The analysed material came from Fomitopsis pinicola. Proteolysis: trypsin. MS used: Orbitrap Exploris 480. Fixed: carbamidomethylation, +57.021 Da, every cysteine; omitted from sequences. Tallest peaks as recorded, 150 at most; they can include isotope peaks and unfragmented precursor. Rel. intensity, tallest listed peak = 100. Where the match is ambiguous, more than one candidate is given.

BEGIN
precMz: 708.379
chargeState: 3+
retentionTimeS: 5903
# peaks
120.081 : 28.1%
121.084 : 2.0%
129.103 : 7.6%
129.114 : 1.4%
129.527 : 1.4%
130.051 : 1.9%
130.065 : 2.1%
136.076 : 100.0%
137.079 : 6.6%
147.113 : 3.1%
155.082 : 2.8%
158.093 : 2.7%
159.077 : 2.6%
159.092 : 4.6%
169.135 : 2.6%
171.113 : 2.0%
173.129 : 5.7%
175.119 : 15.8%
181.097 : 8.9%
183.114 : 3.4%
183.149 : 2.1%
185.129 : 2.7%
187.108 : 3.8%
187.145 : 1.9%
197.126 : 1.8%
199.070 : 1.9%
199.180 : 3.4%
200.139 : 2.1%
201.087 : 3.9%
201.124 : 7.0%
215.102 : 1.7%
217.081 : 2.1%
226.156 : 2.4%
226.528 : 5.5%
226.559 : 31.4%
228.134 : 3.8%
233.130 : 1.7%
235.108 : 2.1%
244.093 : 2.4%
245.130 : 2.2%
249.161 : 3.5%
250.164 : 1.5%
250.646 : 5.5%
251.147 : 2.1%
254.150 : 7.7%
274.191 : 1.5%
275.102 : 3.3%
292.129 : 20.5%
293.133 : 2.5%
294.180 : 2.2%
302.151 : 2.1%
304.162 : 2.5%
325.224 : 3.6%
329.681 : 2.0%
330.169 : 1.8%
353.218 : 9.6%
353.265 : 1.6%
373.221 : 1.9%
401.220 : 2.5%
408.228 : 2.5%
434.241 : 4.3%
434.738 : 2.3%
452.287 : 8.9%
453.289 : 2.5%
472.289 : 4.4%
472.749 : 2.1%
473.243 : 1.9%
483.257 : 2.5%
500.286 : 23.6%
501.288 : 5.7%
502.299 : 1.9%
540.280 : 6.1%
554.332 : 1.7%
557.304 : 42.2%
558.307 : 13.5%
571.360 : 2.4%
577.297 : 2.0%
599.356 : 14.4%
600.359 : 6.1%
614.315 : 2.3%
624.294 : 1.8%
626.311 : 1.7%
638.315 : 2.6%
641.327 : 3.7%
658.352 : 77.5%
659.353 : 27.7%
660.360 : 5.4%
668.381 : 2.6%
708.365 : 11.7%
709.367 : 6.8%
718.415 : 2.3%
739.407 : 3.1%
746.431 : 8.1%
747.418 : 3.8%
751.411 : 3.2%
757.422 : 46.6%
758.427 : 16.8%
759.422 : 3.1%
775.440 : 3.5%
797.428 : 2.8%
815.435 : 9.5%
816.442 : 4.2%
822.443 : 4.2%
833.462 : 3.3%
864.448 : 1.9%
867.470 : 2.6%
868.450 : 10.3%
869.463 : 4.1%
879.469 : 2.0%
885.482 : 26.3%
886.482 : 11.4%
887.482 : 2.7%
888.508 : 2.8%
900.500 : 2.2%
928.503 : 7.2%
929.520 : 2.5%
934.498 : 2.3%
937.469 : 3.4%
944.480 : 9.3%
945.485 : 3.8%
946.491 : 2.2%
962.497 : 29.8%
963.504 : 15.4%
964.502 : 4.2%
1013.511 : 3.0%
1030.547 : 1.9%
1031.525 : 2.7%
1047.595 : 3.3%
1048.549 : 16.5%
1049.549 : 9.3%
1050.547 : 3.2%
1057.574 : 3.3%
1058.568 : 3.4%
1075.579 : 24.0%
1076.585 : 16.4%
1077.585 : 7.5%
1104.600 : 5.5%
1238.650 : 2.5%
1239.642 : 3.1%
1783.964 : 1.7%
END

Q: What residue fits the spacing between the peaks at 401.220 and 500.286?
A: The interval measures 99.066 and matches valine (V), residue mass 99.068.

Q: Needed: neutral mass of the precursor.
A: 2122.115 Da, which is the difference m/z − 1.00728 multiplied by 3.

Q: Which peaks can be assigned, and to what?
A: 175.119 -> y1 +R | 304.162 -> y2 +E | 250.646 -> y4(2+) +PV | 557.304 -> y5 +G | 658.352 -> y6 +T | 329.681 -> y6(2+) | 757.422 -> y7 +V | 885.482 -> y8 +Q | 1048.549 -> y9 +Y | 659.353 -> y18(3+) | 245.130 -> b2 +FP | 302.151 -> b3 +G | 401.220 -> b4 +V | 500.286 -> b5 +V | 599.356 -> b6 +V | 746.431 -> b7 +F | 833.462 -> b8 +S | 962.497 -> b9 +E | 1075.579 -> b10 +I | 1238.650 -> b11 +Y | 158.093 -> y1-NH3 | 483.257 -> y4-NH3 | 540.280 -> y5-NH3 | 641.327 -> y6-NH3 | 739.407 -> y7-H2O | 867.470 -> y8-H2O | 868.450 -> y8-NH3 | 434.241 -> y8-H2O(2+) | 1030.547 -> y9-H2O | 1031.525 -> y9-NH3 | 944.480 -> b9-H2O | 1057.574 -> b10-H2O | 571.360 -> a6 | 1047.595 -> a10 | 155.082 -> internal PG | 159.077 -> internal TG | 173.129 -> internal VT-CO | 183.114 -> internal VT-H2O | 200.139 -> internal QV-CO | 201.124 -> internal VT | 217.081 -> internal SE | 228.134 -> internal QV | 235.108 -> internal FS | 254.150 -> internal PGV | 292.129 -> internal YQ | 330.169 -> internal SEI | 353.218 -> internal PGVV | 452.287 -> internal PGVVV | 120.081 -> immonium F | 129.114 -> immonium R | 136.076 -> immonium Y | 121.084 -> immonium F+i | 137.079 -> immonium Y+i | 251.147 -> y4(2+)+i | 293.133 -> internal YQ+i | 434.738 -> y8-H2O(2+)+i | 453.289 -> internal PGVVV+i | 501.288 -> b5+i | 558.307 -> y5+i | 600.359 -> b6+i | 758.427 -> y7+i | 886.482 -> y8+i | 887.482 -> y8+2i | 945.485 -> b9-H2O+i | 946.491 -> b9-H2O+2i | 963.504 -> b9+i | 964.502 -> b9+2i | 1049.549 -> y9+i | 1050.547 -> y9+2i | 1058.568 -> b10-H2O+i | 1076.585 -> b10+i | 1077.585 -> b10+2i

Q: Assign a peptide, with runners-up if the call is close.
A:
- FPGVVVFSEIYQVTGPVER 0.99